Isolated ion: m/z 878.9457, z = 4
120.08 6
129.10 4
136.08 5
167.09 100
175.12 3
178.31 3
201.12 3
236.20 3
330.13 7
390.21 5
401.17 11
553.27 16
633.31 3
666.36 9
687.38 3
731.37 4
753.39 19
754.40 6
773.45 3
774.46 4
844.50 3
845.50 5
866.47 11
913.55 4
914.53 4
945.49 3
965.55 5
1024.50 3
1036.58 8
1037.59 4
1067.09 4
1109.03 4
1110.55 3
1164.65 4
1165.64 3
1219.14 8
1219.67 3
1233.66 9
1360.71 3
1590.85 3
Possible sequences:
  EKMTQIM(ox)FEAFNTPAM(ox)YVAIQAVLSLYASGR [0.70]
  EKM(ox)TQIM(ox)FEAFNTPAMYVAIQAVLSLYASGR [0.10]
  EKM(ox)TQIMFEAFNTPAM(ox)YVAIQAVLSLYASGR [0.05]
Source protein: Beta-actin-like protein 2 (ACTBL2, Q562R1) | Measured neutral mass: 3511.754 Da
Fragment annotation under the best match:
120.08 6 immonium F
129.10 4 none
136.08 5 immonium Y
167.09 100 none
175.12 3 y1
178.31 3 none
201.12 3 none
236.20 3 none
330.13 7 none
390.21 5 y4
401.17 11 none
553.27 16 y5
633.31 3 none
666.36 9 y6
687.38 3 none
731.37 4 b6
753.39 19 y7
754.40 6 none
773.45 3 none
774.46 4 none
844.50 3 none
845.50 5 none
866.47 11 y8
913.55 4 none
914.53 4 none
945.49 3 none
965.55 5 y9
1024.50 3 none
1036.58 8 y10
1037.59 4 none
1067.09 4 none
1109.03 4 none
1110.55 3 none
1164.65 4 y11
1165.64 3 none
1219.14 8 none
1219.67 3 none
1233.66 9 none
1360.71 3 none
1590.85 3 none

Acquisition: The material is from Homo sapiens. Digestion of the proteins employed trypsin. The fragmentation method was HCD, and the measurements were made on Orbitrap Fusion Lumos.